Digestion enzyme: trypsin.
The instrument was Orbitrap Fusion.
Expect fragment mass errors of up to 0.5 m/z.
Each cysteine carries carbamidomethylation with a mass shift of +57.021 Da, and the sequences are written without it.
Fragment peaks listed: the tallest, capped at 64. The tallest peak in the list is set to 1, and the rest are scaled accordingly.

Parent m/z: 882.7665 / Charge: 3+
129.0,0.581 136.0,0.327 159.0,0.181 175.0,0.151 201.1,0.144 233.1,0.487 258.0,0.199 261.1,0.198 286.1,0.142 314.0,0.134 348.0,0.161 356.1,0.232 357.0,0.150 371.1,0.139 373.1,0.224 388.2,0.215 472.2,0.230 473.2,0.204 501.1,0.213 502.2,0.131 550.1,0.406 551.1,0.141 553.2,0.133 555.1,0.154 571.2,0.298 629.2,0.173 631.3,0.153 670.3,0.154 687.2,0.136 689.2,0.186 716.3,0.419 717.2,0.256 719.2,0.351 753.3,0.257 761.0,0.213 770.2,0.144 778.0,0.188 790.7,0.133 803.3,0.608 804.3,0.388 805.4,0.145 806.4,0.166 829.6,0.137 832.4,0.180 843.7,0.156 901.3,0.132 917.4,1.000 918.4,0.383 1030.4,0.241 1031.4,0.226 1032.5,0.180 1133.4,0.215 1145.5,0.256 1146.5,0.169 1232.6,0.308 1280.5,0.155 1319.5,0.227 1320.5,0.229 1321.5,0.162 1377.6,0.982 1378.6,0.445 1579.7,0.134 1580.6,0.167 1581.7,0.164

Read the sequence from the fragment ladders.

The precursor at m/z 882.7665, charge 3+, has a neutral mass of 2645.278 Da.

For the y series, read from the C-terminus and start from water plus a proton (19.018):
y1 175.0: +156.0 = R
y3 388.2: +213.2 = tentatively G + R, or N + V, order unknown
y4 501.1: +112.9 = L/I
y5 629.2: +128.1 = K/Q
y6 716.3: +87.1 = S
y7 803.3: +87.0 = S
y8 917.4: +114.1 = N
y9 1030.4: +113.0 = L/I
y10 1145.5: +115.1 = D
y11 1232.6: +87.1 = S
y12 1319.5: +86.9 = S
y14 1579.7: +260.2 = tentatively E + M, or F + L/I, or L/I + M(+15.99), or P + Y, order unknown
Intact peptide (MH+) less the final y ion: 1066.6 = a stretch of undetermined residues

b ladder (N-terminus first), start = proton (1.007):
b2 258.0: +257.0 = tentatively A + W, or C(+57.02) + P, or E + K/Q, or R + T, order unknown
b3 373.1: +115.1 = D
b4 472.2: +99.1 = V
b5 571.2: +99.0 = V
b6 670.3: +99.1 = V

Across the two ladders, b 670.3 to the complement of y 1579.7: 397.3 = a stretch of undetermined residues

These singly charged ions give only part of the sequence: [257.0 Da]DVVV[397.3 Da][260.2 Da]SSDLNSS(K/Q)L[213.2 Da]R. L stands for leucine or isoleucine, which have the same mass.

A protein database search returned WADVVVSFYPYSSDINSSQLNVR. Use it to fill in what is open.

257.0 = WA (calculated 257.116)
397.3 = SFY (calculated 397.164)
260.2 = PY (calculated 260.116)
213.2 = NV (calculated 213.111)
Calculated mass 2645.276 Da; observed 2645.278 Da.

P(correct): 99%
Interpreted peaks: 136.0 [imm Y], 159.0 [imm W], 175.0 [y1], 258.0 [b2], 371.1 [y3-NH3], 373.1 [b3], 388.2 [y3], 472.2 [b4], 501.1 [y4], 553.2 [b5-H2O], 571.2 [b5], 629.2 [y5], 670.3 [b6], 716.3 [y6], 717.2 [y6 13C], 790.7 [y14(2+)], 803.3 [y7], 804.3 [y7 13C], 917.4 [y8], 918.4 [y8 13C], 1030.4 [y9], 1145.5 [y10], 1146.5 [y10 13C], 1232.6 [y11], 1319.5 [y12], 1320.5 [y12 13C], 1579.7 [y14]